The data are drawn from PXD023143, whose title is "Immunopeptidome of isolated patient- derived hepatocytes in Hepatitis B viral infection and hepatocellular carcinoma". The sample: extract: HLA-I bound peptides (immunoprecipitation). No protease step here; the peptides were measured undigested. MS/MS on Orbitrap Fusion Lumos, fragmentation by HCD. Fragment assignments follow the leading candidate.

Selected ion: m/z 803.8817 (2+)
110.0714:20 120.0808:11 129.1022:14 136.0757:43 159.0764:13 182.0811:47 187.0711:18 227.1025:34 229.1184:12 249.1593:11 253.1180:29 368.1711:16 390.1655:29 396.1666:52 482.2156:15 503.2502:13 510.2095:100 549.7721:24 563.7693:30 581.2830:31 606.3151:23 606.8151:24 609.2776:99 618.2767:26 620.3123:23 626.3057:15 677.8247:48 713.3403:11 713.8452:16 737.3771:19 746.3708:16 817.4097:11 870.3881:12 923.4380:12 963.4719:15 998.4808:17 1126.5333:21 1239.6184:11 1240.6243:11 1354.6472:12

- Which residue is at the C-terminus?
  Tyrosine, Y.

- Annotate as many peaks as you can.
  110.0714 is Imm-H, 120.0808 is Imm-F, 136.0757 is Imm-Y, 159.0764 is int. DA-CO, 182.0811 is y1, 187.0711 is int. DA, 227.1025 is int. PE, 229.1184 is int. LD, 253.1180 is y2, 368.1711 is a3, 390.1655 is int. PEY, 396.1666 is b3, 482.2156 is a4, 503.2502 is int. PEYL, 510.2095 is b4, 563.7693 is b9++, 581.2830 is a5, 609.2776 is b5, 618.2767 is int. PEYLD, 620.3123 is b10++, 677.8247 is b11++, 713.3403 is b12++, 713.8452 is b12++ iso1, 737.3771 is b6, 870.3881 is y7, 963.4719 is b8, 998.4808 is y8, 1126.5333 is b9, 1239.6184 is b10, 1240.6243 is b10 iso1, 1354.6472 is b11

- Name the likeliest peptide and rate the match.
  (-17.03)-QFHNVKPEYLDAY (high, 99%)

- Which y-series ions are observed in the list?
  y1, y2, y7 and y8.